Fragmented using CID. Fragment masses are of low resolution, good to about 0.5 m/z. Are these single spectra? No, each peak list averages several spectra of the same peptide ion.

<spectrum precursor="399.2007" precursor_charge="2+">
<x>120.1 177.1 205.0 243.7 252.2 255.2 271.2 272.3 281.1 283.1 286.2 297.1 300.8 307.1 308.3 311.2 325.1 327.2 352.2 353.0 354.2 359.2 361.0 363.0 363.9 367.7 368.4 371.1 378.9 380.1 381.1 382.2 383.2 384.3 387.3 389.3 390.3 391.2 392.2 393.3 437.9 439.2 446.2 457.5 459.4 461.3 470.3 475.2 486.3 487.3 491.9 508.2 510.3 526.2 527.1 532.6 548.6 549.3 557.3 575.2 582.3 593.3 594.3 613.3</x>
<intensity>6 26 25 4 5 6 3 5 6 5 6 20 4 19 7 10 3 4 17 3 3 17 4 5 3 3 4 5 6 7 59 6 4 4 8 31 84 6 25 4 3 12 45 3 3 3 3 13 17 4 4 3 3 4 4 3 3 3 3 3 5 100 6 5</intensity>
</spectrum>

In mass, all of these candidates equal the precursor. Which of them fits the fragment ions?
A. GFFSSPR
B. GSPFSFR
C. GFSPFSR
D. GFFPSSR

It's A: GFFSSPR.

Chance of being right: 0.98
Fragment assignments: 120.1 (imm F), 177.1 (a(2)), 205.0 (b(2)), 297.1 (y(5)^2), 352.2 (b(3)), 359.2 (y(3)), 390.3 (parent-18^2), 439.2 (b(4)), 446.2 (y(4)), 508.2 (b(5)-18), 526.2 (b(5)), 593.3 (y(5)), 594.3 (y(5) isotope)